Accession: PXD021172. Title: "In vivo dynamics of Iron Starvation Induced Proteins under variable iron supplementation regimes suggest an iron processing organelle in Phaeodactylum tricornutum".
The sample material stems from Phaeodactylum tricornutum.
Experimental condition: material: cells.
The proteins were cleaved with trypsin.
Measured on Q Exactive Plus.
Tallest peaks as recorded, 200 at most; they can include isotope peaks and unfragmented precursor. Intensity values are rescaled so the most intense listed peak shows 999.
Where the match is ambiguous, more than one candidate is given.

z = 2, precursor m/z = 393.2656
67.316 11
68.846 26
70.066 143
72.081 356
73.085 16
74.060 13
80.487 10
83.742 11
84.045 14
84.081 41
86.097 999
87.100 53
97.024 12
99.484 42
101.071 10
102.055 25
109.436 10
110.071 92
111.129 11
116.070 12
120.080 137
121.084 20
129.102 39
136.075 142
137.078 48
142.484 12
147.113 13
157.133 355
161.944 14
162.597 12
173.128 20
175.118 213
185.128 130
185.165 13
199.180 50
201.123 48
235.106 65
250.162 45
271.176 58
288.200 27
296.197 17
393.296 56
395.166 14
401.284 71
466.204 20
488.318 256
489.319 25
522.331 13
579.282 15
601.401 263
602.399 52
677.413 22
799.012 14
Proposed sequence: ALLSLLR, probability 50%; alternatively ALISLLR, probability 50%
Leucine and isoleucine cannot be told apart here.
Explained peaks (best match): 86.097 L/I immonium, 87.100 L/I immonium iso1, 157.133 a2+, 173.128 internal LS-CO, 175.118 y1+, 185.128 b2+, 201.123 internal LS, 271.176 y2-NH3+, 288.200 y2+, 401.284 y3+, 488.318 y4+, 489.319 y4+ iso1, 601.401 y5+